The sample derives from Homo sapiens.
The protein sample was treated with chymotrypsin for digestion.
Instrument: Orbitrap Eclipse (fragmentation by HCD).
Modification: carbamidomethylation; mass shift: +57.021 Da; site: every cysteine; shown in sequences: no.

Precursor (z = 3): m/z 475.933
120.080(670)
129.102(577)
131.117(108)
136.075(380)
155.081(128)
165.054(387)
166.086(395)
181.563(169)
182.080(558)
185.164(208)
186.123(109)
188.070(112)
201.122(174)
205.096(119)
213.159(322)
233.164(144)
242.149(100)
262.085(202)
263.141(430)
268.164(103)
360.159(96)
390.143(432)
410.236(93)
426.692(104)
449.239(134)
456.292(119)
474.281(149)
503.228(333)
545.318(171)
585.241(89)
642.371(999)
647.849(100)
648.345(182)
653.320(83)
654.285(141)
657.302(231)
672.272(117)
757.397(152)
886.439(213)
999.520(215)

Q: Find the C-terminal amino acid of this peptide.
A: Tryptophan, written W.

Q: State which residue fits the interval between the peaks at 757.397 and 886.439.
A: The peaks are 129.042 apart, matching glutamate (E) with residue mass 129.043.

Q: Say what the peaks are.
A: y1 at 205.096, y3 at 474.281, y4 at 545.318, y5 at 642.371, y6 at 757.397, y7 at 886.439, y8 at 999.520, b2 at 242.149, y11-H2O++ at 647.849, y11-NH3++ at 648.345, b4-NH3 at 410.236

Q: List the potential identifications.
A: LQGKLEDPAIRW
How sure: very strong, 99%

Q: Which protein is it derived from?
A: Ryanodine receptor 2 (RYR2, Q92736), residues 3515 to 3526.

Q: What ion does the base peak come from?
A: For m/z 642.371, the assignment is y5: the last 5 residues (PAIRW), charge 1+.

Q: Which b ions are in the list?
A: b2.

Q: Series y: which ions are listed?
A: y1, y3, y4, y5, y6, y7 and y8.